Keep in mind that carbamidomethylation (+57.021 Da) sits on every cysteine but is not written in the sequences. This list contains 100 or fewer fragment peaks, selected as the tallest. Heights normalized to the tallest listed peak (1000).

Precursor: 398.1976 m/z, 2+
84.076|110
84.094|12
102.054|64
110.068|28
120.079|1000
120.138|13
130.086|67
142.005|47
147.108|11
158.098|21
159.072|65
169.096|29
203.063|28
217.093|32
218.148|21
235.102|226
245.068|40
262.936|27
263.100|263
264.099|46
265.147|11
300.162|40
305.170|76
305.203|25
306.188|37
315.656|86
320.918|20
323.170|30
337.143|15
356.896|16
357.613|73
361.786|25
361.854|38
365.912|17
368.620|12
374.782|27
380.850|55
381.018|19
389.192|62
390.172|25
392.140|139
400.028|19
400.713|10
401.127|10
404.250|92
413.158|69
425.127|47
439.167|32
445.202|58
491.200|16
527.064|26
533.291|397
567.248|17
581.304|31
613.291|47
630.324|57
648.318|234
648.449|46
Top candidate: FDEVSAK (90%)
Chemical formula: C35H54N8O13 | Calculated mass: 794.3810 Da | Error: -0.5 ppm | Cleavages seen: 4 of 6 | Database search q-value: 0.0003 | Protein: Heme-binding protein (HFX_1953, I3R5Y9) | Measured neutral mass: 794.381 Da | Order not shown by the fragments: V4-S5, A6-K7
Fragment ions: 102.054 is imm. E, 120.079 is imm. F, 130.086 is y1-17, 218.148 is y2, 235.102 is a2, 263.100 is b2, 315.656 is y6-18^2, 389.192 is prec-18^2, 392.140 is b3, 404.250 is y4, 533.291 is y5, 648.318 is y6

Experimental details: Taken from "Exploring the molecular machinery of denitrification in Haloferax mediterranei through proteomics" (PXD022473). Biological source: Haloferax mediterranei ATCC 33500. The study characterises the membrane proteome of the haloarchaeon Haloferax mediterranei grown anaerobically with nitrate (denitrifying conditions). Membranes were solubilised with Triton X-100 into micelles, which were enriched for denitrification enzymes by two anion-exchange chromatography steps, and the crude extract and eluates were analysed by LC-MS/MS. The proteins were cleaved with trypsin. Note that fragmentation was by CID.